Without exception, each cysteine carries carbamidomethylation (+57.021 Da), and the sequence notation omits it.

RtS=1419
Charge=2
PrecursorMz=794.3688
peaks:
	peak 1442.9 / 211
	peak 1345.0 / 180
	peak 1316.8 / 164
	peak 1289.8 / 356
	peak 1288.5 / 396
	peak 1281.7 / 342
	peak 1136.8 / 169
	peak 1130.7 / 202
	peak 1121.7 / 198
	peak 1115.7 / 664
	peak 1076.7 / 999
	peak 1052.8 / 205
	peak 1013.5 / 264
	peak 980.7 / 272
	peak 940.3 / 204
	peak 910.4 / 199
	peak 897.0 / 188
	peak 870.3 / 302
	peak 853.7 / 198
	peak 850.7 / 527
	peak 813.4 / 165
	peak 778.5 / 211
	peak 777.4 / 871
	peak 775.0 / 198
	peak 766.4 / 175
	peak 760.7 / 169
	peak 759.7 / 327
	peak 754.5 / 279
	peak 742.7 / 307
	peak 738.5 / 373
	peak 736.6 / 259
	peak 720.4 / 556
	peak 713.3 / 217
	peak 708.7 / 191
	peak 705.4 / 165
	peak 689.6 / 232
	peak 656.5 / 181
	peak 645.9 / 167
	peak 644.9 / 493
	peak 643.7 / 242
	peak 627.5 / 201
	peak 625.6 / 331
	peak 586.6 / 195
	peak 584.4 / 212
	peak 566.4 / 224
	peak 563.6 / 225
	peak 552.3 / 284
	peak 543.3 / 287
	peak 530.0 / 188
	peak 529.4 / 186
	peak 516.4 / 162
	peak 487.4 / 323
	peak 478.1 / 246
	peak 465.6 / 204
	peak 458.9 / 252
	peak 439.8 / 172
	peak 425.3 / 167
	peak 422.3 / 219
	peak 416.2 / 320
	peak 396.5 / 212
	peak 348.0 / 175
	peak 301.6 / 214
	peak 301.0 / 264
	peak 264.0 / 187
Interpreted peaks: {"625.6": "y5", "738.5": "y6", "853.7": "y7", "850.7": "b8", "1442.9": "y12-NH3"}
Candidate sequences:
1. AGVQTYDDLYADTR (good)
Elemental formula: C68H102N18O26 | Mass error: +1.1 ppm | Protein match: UPFUPF0748-like protein (SLIV_29775, A0ABM5R9A4) | Residues: 285-298 | Organism: Streptomyces lividans | Precursor neutral mass: 1586.723 Da

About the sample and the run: The sample under study is from Streptomyces lividans TK24. Sample details: strain: TK24; material: culture supernatant (secretome); medium: minimal medium; time: late-log exponential phase; method: in-solution digestion. Digested with trypsin. Fragmentation by CID. The fragment scans are low resolution (about ±0.5 m/z).